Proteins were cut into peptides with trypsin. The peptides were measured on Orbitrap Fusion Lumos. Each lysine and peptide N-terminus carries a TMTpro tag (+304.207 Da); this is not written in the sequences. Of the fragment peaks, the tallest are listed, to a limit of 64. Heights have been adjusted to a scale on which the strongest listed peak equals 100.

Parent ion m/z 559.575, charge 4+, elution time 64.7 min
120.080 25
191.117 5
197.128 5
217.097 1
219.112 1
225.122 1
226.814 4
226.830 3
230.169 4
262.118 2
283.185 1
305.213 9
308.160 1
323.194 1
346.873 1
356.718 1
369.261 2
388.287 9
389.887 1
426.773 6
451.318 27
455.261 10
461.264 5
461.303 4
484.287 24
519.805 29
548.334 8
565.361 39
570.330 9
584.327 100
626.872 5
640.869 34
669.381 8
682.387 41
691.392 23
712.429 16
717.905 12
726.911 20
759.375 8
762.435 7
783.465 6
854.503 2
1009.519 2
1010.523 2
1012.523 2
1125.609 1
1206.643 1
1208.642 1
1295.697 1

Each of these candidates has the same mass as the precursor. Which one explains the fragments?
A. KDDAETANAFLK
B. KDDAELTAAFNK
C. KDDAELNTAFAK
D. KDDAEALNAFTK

Option B: KDDAELTAAFNK. Looking at matched b and y ions, we get 6 for A, 16 for B, 7 for C and 6 for D.

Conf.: 0.99
Fragment matches: [(584.327, "b5++"), (682.387, "b7-H2O++"), (565.361, "y2"), (640.869, "b6++"), (519.805, "b4++"), (451.318, "y1"), (120.080, "imm. F"), (484.287, "b3++"), (691.392, "b7++"), (726.911, "b8++"), (712.429, "y3"), (717.905, "b8-H2O++"), (305.213, "whole tag"), (548.334, "y2-NH3"), (762.435, "b9++"), (426.773, "b2++"), (783.465, "y4"), (191.117, "int AF-CO"), (262.118, "int FN"), (854.503, "y5"), (369.261, "b1++"), (356.718, "y3++"), (283.185, "y2++"), (219.112, "int AF")]